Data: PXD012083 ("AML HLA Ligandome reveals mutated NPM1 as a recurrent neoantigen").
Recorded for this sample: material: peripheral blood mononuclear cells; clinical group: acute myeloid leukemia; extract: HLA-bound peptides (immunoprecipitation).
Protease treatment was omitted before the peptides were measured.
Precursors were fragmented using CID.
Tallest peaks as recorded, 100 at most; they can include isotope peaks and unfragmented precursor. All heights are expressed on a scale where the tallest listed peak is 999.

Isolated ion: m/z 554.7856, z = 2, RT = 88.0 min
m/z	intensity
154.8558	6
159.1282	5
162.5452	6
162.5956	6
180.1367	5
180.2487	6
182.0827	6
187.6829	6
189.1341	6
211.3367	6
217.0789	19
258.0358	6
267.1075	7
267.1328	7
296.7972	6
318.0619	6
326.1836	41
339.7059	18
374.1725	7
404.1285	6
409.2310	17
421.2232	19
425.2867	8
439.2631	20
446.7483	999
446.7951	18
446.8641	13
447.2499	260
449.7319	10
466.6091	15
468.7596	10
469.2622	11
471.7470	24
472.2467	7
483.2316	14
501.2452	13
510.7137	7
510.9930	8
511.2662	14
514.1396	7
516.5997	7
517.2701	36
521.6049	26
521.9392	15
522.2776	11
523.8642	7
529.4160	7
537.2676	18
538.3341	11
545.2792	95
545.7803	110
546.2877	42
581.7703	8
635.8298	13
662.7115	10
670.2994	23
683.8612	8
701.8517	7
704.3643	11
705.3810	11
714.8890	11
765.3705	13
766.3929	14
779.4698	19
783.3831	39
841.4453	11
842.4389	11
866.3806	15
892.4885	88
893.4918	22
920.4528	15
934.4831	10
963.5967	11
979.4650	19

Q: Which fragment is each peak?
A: y3+ 326.18, y4+ 439.26, y5+ 538.33, y8+ 892.49, y8++ 446.75, y9++ 511.27, b2+ 217.08, b6+ 670.30, b7+ 783.38, b8+ 920.45, b9++ 517.27, b7-H2O+ 765.37, parent-H2O++ 545.78, y8++ M+1 447.25, y8+ M+1 893.49

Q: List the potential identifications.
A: SEPQEVLHIG, almost certain

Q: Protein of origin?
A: PDZ and LIM domain protein 1 (PDLIM1, O00151), residues 108 to 117.